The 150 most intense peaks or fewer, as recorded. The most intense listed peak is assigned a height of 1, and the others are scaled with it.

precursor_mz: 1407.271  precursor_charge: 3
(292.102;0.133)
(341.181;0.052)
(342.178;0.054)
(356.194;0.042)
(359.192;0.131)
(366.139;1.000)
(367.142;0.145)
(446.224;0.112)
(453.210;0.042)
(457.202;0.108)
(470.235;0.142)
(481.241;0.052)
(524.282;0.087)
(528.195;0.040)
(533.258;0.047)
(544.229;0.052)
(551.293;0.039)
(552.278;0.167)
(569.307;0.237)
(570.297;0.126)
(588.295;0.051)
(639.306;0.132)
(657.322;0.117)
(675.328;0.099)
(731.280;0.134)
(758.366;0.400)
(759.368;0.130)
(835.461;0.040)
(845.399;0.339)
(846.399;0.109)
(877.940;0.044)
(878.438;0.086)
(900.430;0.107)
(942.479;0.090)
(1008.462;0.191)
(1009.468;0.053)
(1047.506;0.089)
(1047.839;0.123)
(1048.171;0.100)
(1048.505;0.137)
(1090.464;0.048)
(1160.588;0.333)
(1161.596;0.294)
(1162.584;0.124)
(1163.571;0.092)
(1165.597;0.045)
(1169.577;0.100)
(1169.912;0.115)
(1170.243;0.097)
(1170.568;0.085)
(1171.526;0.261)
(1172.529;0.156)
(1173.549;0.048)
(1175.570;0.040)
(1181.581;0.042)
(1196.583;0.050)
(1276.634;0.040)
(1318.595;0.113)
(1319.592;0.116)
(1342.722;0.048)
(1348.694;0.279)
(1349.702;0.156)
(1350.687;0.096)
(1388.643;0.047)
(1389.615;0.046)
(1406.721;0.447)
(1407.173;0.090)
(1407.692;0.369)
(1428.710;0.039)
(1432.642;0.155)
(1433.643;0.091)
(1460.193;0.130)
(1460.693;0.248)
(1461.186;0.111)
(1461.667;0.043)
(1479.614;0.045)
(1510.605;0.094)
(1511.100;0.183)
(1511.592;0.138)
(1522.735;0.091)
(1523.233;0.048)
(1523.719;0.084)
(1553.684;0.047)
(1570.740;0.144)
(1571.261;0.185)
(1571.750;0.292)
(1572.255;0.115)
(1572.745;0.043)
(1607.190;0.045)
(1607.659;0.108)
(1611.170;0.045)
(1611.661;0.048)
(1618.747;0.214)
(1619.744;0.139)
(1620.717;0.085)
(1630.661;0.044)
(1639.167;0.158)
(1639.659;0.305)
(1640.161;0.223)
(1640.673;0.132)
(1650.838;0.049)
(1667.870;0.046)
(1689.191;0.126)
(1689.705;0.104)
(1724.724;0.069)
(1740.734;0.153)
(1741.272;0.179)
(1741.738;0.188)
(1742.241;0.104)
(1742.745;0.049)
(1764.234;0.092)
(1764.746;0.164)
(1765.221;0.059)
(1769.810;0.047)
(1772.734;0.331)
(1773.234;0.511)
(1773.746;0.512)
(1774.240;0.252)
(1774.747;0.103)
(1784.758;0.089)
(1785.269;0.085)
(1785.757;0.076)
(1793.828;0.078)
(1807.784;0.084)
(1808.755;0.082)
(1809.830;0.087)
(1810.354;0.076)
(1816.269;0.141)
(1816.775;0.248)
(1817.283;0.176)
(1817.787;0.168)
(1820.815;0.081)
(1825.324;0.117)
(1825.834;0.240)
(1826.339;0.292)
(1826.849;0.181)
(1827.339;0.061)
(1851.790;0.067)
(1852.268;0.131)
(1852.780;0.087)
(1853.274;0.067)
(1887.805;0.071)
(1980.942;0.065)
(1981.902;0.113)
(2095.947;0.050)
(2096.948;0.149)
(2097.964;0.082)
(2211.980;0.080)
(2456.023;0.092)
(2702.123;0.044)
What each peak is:
ion	m/z
y5	533.258
y7	758.366
y8	845.399
y9	1008.462
y10	1171.526
y11	1318.595
y12	1432.642
y13	1618.747
y16	1980.942
y17	2095.947
y25^2	1510.605
y28^2	1639.167
y31^2	1772.734
y32^2	1816.269
y33^2	1851.790
b4	359.192
b5	446.224
b7	588.295
b8	675.328
b11	942.479
y28-NH3^2	1630.661
y31-CH4SO^2	1740.734
y31-NH3^2	1764.234
b4-H2O	341.181
b7-H2O	570.297
b8-H2O	657.322
y7 M+1	759.368
y8 M+1	846.399
y9 M+1	1009.468
y10 M+1	1172.529
y11 M+1	1319.592
y12 M+1	1433.643
y25^2 M+1	1511.100
y25^2 M+2	1511.592
y13 M+1	1619.744
y28^2 M+1	1639.659
y28^2 M+2	1640.161
y28^2 M+3	1640.673
y31-NH3^2 M+1	1764.746
y31^2 M+1	1773.234
y31^2 M+2	1773.746
y31^2 M+3	1774.240
y32^2 M+1	1816.775
y32^2 M+2	1817.283
y32^2 M+3	1817.787
y17 M+1	2096.948
y17 M+2	2097.964
Assignment: GISTSAASPAVGTVGM[+15.9949]DMDEDDDFSKWNFYYSPQSSPDK with an M+1 precursor (confidence 0.85)
Modifications: oxidation on M16
Elemental formula: C182H264N44O68S2
Calculated monoisotopic mass: 4217.7994 Da
Matched intensity: 39%
Order not shown by the fragments: G1-T4, P9-V11, G12-V14, G15-D22, F24-K26, P33-Q34, S35-K39

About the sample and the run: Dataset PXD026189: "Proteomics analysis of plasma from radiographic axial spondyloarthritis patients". The sample originates from Homo sapiens. Conditions of this sample: material: depleted plasma; treatment: adalimumab; clinical group: axial spondyloarthritis, non-responder. Proteolytic enzyme: trypsin. Spectra from Q Exactive HF.